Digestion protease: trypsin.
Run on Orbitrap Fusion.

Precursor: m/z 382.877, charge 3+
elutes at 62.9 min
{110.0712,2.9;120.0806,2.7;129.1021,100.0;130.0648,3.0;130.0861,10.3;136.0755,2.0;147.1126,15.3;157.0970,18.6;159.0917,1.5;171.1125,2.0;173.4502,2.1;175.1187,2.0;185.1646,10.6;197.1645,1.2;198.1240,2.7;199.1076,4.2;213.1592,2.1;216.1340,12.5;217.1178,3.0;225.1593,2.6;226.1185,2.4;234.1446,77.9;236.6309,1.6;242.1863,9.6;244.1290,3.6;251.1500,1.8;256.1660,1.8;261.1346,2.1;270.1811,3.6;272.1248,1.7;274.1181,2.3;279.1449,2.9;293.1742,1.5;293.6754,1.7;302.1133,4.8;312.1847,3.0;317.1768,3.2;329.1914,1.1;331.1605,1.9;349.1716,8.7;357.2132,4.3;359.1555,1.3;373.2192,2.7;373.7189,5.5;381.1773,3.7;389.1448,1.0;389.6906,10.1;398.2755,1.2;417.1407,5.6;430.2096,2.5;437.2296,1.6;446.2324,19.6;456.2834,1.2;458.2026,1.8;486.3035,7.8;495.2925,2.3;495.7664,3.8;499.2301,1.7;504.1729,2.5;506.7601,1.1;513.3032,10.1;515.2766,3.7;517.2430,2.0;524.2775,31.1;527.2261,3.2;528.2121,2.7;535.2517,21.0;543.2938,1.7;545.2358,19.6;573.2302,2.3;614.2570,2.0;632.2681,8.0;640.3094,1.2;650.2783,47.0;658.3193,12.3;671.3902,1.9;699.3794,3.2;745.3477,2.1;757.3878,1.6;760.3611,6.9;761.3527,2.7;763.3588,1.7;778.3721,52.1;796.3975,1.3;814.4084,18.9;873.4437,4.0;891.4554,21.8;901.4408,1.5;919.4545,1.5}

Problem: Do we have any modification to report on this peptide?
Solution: No, none.

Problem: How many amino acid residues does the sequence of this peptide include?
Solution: It has 10 residues.

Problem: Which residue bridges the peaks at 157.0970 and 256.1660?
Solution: The gap comes to 99.0690. The residue that fits is valine (V), residue mass 99.0684.

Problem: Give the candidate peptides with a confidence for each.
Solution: VGVIKDWDSK - high, 99%

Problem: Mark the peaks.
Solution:
129.10	a(2)
130.09	y(1)-NH3
147.11	y(1)
157.10	b(2)
159.09	W immonium
185.16	internal VI-CO
213.16	internal VI
216.13	y(2)-H2O
217.12	y(2)-NH3
234.14	y(2)
242.19	internal IK
244.13	internal KD
256.17	b(3)
270.18	internal GVI
274.12	internal DW-CO
302.11	internal DW
331.16	y(3)-H2O
349.17	y(3)
357.21	internal IKD
381.18	y(6)-NH3++
389.14	internal WDS
389.69	y(6)++
398.28	internal GVIK
417.14	internal DWD
430.21	internal KDW
437.23	y(7)-H2O++
446.23	y(7)++
456.28	internal VIKD
495.77	y(8)++
504.17	internal DWDS
515.28	y(9)-H2O++
517.24	y(4)-H2O
524.28	y(9)++
535.25	y(4)
543.29	internal IKDW
545.24	internal KDWD
632.27	y(5)-H2O
650.28	y(5)
760.36	y(6)-H2O
761.35	y(6)-NH3
778.37	y(6)
873.44	y(7)-H2O
891.46	y(7)